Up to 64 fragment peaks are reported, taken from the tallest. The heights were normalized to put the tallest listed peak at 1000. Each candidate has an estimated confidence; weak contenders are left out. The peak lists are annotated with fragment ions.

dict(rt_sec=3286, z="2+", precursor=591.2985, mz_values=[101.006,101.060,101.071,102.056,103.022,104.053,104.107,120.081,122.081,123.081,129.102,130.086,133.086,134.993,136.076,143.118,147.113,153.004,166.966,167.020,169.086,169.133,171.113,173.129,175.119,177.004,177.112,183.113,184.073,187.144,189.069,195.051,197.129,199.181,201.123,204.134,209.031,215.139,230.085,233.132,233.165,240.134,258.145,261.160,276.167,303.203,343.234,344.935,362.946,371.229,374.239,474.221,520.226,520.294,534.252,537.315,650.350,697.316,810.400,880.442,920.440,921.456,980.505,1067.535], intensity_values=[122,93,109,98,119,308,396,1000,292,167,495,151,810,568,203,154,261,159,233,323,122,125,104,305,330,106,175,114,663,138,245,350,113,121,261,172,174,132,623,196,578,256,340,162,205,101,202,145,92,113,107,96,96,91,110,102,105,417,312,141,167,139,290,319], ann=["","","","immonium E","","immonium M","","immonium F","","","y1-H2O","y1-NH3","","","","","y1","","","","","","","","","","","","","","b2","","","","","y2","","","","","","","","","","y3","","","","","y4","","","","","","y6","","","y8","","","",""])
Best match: MGLTEFEAVGK
Estimated probability: 0.99
Chemical formula: C52H84N12O17S
Precursor error: +2.2 ppm
Matched intensity: 21%
Backbone bonds with an ion: 7 of 10
Measured neutral mass: 1180.582 Da
Order taken from the database: M1-G2, T4-E5, F6-E7

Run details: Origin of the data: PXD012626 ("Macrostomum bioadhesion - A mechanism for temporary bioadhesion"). Sample species: Macrostomum lignano. Experimental condition: strain: DV1. Peptides were generated by digestion with trypsin. Instrument: Q Exactive (fragmentation by HCD).